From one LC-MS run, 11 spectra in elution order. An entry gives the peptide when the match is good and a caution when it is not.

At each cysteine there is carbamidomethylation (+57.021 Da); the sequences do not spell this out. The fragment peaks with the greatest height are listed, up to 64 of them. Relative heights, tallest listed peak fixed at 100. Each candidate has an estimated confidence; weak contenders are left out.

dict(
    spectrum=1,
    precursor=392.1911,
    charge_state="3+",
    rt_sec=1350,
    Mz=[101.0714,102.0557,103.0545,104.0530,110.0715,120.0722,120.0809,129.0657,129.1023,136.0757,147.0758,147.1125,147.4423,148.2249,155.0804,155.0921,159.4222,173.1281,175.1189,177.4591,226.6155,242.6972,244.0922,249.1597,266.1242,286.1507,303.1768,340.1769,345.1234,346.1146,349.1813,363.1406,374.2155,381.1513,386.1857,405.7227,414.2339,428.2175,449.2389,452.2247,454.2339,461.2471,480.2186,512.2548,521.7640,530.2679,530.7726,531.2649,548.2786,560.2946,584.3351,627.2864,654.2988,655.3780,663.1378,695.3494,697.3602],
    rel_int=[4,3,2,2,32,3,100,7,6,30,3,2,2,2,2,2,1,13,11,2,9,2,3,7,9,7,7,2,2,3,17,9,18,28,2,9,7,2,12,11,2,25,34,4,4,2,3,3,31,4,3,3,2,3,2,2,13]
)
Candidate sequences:
1) HQDVFSSAQR [99%]
Bonds covered: 8 of 9
Precursor neutral mass: 1173.551 Da
What each peak is:
y_1 175.1189
y_2 303.1768
y_3 374.2155
y_4 461.2471
y_5 548.2786
y_6 695.3494
b_2 266.1242
b_3 381.1513
b_4 480.2186
b_5 627.2864
y_2-NH3 286.1507
y_5-H2O 530.2679
b_3-H2O 363.1406
a_4 452.2247
parent-H2O^3+ 386.1857
int(QD) 244.0922
imm. Q 101.0714
imm. H 110.0715
imm. F 120.0809

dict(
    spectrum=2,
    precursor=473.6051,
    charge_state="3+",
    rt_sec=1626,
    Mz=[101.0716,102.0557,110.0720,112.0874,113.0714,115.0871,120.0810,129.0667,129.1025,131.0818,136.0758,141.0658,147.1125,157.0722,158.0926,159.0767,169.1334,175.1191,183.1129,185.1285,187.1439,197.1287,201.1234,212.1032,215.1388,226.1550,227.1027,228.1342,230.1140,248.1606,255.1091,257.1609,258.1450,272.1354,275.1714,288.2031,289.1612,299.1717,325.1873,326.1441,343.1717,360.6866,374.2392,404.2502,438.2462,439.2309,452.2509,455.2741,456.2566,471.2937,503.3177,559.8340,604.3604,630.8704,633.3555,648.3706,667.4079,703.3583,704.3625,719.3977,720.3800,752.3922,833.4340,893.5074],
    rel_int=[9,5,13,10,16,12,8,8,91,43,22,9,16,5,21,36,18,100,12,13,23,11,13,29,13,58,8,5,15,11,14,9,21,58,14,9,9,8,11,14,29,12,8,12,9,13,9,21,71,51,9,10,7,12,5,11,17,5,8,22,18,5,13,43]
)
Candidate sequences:
1) ASAAPKPEPVPVQK [99%]
Bonds covered: 9 of 13
Precursor neutral mass: 1417.793 Da
What each peak is:
y_1 147.1125
y_2 275.1714
y_3 374.2392
y_4 471.2937
y_6 667.4079
y_8 893.5074
y_10^2+ 559.8340
y_12^2+ 630.8704
b_2 159.0767
b_3 230.1140
b_8 752.3922
y_1-H2O 129.1025
y_2-H2O 257.1609
y_2-NH3 258.1450
y_8-H2O^2+ 438.2462
b_2-H2O 141.0658
b_3-H2O 212.1032
a_2 131.0818
int(PVQ) 325.1873
int(PKPE) 452.2509
int(PKPEPV) 648.3706
imm. Q 101.0716
imm. E 102.0557

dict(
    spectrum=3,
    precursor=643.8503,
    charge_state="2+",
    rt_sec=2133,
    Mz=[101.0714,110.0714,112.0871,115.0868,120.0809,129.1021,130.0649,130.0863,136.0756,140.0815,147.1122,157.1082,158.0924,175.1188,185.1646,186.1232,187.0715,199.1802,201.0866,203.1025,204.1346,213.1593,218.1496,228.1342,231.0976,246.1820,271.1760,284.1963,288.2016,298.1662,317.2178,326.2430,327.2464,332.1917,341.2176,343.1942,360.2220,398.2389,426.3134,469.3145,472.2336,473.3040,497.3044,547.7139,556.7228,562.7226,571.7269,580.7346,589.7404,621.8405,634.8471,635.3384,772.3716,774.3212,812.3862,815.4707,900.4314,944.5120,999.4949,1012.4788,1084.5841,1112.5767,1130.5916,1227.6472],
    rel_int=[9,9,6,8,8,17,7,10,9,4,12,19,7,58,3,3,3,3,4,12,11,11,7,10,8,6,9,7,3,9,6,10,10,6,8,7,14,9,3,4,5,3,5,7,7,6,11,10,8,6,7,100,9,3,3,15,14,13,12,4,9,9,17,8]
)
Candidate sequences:
1) RWEATQQVLR [99%]
Bonds covered: 7 of 9
Precursor neutral mass: 1285.686 Da
What each peak is:
y_1 175.1188
y_2 288.2016
y_7 815.4707
y_8 944.5120
y_9 1130.5916
b_3 472.2336
b_6 772.3716
b_7 900.4314
b_8 999.4949
b_9 1112.5767
y_1-H2O 157.1082
y_1-NH3 158.0924
y_2-NH3 271.1760
a_9 1084.5841
parent-H2O^2+ 634.8471
parent-NH3^2+ 635.3384
int(VL-CO) 185.1646
int(EA) 201.0866
int(VL) 213.1593
int(QV) 228.1342
int(QVL) 341.2176
imm. Q 101.0714
imm. R-NH3 112.0871

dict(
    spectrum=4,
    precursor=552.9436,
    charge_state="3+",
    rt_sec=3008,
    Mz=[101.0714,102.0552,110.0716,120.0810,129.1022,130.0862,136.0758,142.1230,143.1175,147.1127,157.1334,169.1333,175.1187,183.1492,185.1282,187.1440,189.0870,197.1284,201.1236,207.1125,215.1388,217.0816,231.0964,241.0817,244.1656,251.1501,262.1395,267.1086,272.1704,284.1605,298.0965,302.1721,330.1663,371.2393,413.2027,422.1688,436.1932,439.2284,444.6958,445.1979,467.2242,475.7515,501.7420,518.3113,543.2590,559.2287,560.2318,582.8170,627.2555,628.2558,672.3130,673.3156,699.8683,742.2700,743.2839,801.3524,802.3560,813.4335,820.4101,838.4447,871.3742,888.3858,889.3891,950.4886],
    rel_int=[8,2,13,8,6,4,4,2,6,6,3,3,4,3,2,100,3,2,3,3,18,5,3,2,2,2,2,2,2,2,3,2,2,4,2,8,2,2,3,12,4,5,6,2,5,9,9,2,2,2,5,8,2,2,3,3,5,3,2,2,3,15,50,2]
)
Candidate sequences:
1) EESFTIHGTHFPVR [90%]
Bonds covered: 7 of 13
Precursor neutral mass: 1655.809 Da
What each peak is:
y_1 175.1187
y_3 371.2393
y_4 518.3113
y_7 813.4335
y_8 950.4886
y_8^2+ 475.7515
y_10^2+ 582.8170
y_12^2+ 699.8683
b_2-H2O 241.0817
a_1 102.0552
a_2 231.0964
imm. H 110.0716
imm. F 120.0810

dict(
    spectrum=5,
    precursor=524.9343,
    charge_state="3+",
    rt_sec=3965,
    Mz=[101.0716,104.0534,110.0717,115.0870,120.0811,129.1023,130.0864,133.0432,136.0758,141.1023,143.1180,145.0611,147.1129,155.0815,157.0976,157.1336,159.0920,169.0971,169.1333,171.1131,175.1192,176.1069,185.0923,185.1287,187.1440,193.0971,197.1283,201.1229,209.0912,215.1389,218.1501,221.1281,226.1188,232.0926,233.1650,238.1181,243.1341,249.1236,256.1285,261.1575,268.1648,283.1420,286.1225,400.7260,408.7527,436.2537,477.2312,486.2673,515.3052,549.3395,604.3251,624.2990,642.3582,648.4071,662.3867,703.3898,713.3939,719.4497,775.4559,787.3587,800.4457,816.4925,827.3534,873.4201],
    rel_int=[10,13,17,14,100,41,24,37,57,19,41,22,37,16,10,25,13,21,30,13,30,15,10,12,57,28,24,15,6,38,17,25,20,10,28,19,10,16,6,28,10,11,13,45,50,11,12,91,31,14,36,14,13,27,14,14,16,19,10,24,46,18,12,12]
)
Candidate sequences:
1) TITPGMVCAGVPQGGK [90%]
Bonds covered: 7 of 15
Precursor neutral mass: 1571.781 Da
What each peak is:
y_1 147.1129
y_3 261.1575
y_5 486.2673
y_7 642.3582
y_8 713.3939
y_9 873.4201
b_2 215.1389
y_1-H2O 129.1023
y_1-NH3 130.0864
b_2-H2O 197.1283
a_2 187.1440
int(TPG-H2O) 238.1181
int(TPG) 256.1285
int(PQG) 283.1420
int(PGM) 286.1225
imm. Q 101.0716
imm. M 104.0534
imm. C(cam) 133.0432

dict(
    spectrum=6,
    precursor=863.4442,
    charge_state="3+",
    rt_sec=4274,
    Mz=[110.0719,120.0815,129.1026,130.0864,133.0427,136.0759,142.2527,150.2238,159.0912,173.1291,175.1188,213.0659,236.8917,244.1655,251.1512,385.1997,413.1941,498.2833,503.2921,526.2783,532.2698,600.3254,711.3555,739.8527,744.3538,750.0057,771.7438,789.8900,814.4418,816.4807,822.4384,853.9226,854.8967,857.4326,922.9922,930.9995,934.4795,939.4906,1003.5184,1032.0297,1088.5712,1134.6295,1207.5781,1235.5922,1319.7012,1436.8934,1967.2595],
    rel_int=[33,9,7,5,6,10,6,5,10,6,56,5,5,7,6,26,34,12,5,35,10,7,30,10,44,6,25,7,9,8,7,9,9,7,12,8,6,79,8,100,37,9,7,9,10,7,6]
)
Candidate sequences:
1) FGAHLGQPHSTTIIIRDPDELDR [90%]
Bonds covered: 8 of 22
Precursor neutral mass: 2587.311 Da
What each peak is:
y_1 175.1188
y_4 532.2698
y_6 744.3538
y_14^2+ 822.4384
y_16^2+ 939.4906
y_17^2+ 1003.5184
y_18^2+ 1032.0297
y_19^2+ 1088.5712
b_4 413.1941
b_5 526.2783
b_7 711.3555
b_17^2+ 922.9922
a_4 385.1997
a_5 498.2833
int(HL) 251.1512
imm. H 110.0719
imm. F 120.0815

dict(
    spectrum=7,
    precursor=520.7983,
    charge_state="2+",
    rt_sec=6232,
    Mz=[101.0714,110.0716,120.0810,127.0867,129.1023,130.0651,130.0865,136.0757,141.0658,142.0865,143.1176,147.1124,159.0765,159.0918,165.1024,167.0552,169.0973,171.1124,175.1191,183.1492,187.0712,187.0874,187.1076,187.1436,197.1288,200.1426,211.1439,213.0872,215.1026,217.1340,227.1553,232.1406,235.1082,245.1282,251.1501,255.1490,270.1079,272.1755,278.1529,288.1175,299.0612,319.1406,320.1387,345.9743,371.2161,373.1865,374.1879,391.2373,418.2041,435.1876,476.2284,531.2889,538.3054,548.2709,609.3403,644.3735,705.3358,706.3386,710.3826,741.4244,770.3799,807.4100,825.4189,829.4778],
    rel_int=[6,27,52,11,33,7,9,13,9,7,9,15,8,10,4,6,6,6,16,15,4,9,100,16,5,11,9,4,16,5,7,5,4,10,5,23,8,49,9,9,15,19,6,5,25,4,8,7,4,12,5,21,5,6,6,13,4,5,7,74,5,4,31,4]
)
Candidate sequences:
1) WIPLINER [99%]
Bonds covered: 5 of 7
Precursor neutral mass: 1039.582 Da
What each peak is:
y_1 175.1191
y_3 418.2041
y_4 531.2889
y_5 644.3735
y_6 741.4244
y_6^2+ 371.2161
a_2 272.1755
imm. W 159.0918

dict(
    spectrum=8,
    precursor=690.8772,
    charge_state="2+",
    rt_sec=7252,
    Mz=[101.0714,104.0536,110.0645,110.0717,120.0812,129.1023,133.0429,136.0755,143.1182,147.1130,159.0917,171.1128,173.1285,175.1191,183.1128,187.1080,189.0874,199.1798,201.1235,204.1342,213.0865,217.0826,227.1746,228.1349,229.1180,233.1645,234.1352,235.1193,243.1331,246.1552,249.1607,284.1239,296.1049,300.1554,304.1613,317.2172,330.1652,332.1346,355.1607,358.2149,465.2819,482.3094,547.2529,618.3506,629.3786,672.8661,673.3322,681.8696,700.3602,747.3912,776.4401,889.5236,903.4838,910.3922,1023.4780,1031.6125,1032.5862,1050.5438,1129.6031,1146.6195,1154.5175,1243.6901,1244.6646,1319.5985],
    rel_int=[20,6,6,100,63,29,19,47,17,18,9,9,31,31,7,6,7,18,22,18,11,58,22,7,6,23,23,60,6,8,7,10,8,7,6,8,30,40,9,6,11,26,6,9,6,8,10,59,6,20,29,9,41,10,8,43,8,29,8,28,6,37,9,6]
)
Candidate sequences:
1) HPDAALFFPPLR [99%]
Bonds covered: 8 of 11
Precursor neutral mass: 1379.740 Da
What each peak is:
y_1 175.1191
y_4 482.3094
y_5 629.3786
y_6 776.4401
y_7 889.5236
y_9 1031.6125
y_10 1146.6195
y_11 1243.6901
b_2 235.1193
y_4-NH3 465.2819
y_10-NH3 1129.6031
b_3-H2O 332.1346
parent-H2O^2+ 681.8696
int(PD) 213.0865
int(PDA) 284.1239
int(PDAA) 355.1607
imm. H 110.0717
imm. F 120.0812

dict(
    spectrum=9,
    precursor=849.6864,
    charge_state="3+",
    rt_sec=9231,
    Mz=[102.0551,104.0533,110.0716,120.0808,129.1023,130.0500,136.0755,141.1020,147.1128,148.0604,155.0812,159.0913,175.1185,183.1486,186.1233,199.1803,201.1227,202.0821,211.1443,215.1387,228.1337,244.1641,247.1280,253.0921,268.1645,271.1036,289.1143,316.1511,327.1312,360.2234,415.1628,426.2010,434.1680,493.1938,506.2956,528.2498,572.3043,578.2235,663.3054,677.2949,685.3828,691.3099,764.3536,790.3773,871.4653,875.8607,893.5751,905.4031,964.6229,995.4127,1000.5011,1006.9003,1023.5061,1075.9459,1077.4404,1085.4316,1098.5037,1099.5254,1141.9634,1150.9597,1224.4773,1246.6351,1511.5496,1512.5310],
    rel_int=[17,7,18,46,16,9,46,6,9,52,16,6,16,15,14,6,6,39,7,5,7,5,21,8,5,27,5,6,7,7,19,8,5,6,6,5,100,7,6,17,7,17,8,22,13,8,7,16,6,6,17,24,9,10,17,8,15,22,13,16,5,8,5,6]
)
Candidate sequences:
1) LPGMEYVDGDFQCHTFDSSNVE [98%]
Bonds covered: 10 of 21
Precursor neutral mass: 2546.037 Da
What each peak is:
y_1 148.0604
y_2 247.1280
b_2 211.1443
b_3 268.1645
b_5 528.2498
b_6 691.3099
b_7 790.3773
b_8 905.4031
b_15^2+ 875.8607
b_17^2+ 1006.9003
b_20^2+ 1150.9597
y_1-H2O 130.0500
b_19-NH3^2+ 1085.4316
b_20-H2O^2+ 1141.9634
a_2 183.1486
int(PG) 155.0812
int(SN) 202.0821
int(SSN-H2O) 271.1036
int(SSN) 289.1143
int(PGME) 415.1628
int(PGMEY) 578.2235
int(PGMEYV) 677.2949
imm. E 102.0551
imm. M 104.0533
imm. H 110.0716
imm. F 120.0808
imm. Y 136.0755

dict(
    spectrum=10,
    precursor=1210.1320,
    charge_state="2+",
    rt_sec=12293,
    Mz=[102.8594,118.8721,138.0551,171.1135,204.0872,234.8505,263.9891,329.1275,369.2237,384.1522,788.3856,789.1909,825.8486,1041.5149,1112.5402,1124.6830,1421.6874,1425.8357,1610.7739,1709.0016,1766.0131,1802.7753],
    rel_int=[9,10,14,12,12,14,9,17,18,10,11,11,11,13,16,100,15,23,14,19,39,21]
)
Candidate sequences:
1) METEYGPSVTSIPVIVIAYPPR [60%]
Precursor neutral mass: 2418.249 Da
What each peak is:
y_3 369.2237
y_10 1124.6830
y_13 1425.8357
y_16 1709.0016
y_17 1766.0131

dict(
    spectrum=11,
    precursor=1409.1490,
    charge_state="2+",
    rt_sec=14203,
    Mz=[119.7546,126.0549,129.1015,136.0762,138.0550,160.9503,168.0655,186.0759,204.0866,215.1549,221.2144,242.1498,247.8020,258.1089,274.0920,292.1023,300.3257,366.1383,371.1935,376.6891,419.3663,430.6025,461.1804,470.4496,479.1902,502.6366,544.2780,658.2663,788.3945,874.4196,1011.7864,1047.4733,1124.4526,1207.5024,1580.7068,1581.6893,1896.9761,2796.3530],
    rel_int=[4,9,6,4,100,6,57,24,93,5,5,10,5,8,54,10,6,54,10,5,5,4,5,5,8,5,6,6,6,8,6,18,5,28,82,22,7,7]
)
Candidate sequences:
1) IQEWYEFQIPYICPDYQSYFK [90%]
Bonds covered: 6 of 20
Precursor neutral mass: 2816.283 Da
What each peak is:
y_4 544.2780
y_8 1047.4733
y_9 1207.5024
y_12 1580.7068
b_2 242.1498
b_3 371.1935
y_1-H2O 129.1015
int(EWY-H2O) 461.1804
int(EWY) 479.1902
imm. Y 136.0762

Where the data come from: organism=Homo sapiens. Experimental condition: material: tumor tissue; clinical group: adamantinomatous craniopharyngioma. Proteins were cut into peptides with trypsin. Fragment spectra were generated by HCD and measured on Q Exactive Plus.